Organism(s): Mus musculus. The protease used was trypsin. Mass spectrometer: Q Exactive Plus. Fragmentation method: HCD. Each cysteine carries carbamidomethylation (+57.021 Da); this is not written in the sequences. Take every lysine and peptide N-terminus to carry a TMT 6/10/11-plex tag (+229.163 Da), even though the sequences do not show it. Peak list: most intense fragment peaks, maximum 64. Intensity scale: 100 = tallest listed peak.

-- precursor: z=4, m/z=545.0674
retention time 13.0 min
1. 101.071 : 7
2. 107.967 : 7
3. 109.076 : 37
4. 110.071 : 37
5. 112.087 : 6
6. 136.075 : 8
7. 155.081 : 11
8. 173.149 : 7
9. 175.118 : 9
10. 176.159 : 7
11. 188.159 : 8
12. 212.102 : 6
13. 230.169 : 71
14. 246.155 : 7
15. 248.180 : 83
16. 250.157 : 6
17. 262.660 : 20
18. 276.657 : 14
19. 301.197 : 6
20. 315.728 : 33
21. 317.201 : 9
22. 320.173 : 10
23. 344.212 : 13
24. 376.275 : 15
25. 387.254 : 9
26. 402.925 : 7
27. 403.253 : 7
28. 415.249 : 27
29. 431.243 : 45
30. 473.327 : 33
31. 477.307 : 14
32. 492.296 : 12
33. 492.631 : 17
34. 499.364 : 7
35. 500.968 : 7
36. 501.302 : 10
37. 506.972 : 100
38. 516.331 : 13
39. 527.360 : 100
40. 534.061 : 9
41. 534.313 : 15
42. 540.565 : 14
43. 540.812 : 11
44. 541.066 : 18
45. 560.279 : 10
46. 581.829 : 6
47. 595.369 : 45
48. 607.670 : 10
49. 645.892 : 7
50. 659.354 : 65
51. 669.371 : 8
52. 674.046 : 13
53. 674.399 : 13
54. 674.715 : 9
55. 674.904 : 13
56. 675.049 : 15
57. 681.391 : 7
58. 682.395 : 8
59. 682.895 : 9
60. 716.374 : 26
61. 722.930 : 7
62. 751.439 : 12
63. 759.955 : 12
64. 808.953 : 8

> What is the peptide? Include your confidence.
SNIN(+0.98)GPGTPRPLNRPK [secure]

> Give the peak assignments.
imm R-NH3 (112.087), GPG internal (212.102), tag ion (230.169), b1 (317.201), y1 (376.275), y8+++ (402.925), a2 (403.253), b2 (431.243), y2 (473.327), y6++ (477.307), y12+++ (506.972), a3 (516.331), precursor-H2O++++ (540.565), precursor-NH3++++ (540.812), precursor-NH3++++ iso1 (541.066), y8-NH3++ (595.369), y9-NH3++ (645.892), b4 (659.354), y10-NH3++ (674.399), y10-NH3++ iso1 (674.904), b5 (716.374), y11-NH3++ (722.930), y12-NH3++ (751.439), y12++ (759.955), y13-NH3++ (808.953)